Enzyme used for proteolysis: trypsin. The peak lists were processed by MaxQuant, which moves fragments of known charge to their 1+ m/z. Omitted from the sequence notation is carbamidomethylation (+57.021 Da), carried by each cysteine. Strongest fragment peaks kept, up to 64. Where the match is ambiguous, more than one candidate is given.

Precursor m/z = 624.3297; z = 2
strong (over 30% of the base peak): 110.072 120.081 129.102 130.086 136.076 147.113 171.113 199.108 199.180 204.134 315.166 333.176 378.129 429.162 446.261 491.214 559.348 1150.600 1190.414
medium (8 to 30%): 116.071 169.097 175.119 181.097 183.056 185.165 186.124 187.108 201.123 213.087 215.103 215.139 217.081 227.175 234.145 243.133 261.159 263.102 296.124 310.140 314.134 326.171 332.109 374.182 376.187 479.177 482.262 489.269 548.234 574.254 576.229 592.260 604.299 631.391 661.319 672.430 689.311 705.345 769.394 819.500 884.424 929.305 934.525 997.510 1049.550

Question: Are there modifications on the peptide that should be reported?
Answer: No, there is none to report.

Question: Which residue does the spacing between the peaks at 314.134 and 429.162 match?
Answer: Gap 115.028: aspartate (D), residue mass 115.027.

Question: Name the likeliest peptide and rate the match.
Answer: PTDDFLILEGK
Conf.: 99%

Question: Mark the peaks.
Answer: immonium F 120.081, y1-H2O 129.102, y1-NH3 130.086, y1 147.113, a2 171.113, b2-H2O 181.097, y2-H2O 186.124, y2-NH3 187.108, b2 199.108, internal LI-CO 199.180, y2 204.134, internal LE-CO 215.139, internal TD 217.081, internal LI 227.175, internal LE 243.133, internal FL 261.159, internal DF 263.102, b3-H2O 296.124, b3 314.134, y3-H2O 315.166, internal TDD 332.109, y3 333.176, internal DFL 376.187, internal DDF 378.129, b4 429.162, y4 446.261, internal TDDF 479.177, internal DFLI 489.269, internal DDFL 491.214, a5 548.234, y5 559.348, b5 576.229, a6 661.319, y6 672.430, b6 689.311, y7 819.500, y8 934.525, y9 1049.550, y10 1150.600

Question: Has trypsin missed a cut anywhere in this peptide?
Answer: Zero.

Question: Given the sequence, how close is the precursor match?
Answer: Since the calculated m/z is 624.3295, the error works out to +0.3 ppm.

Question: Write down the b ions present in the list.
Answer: b2, b3, b4, b5 and b6.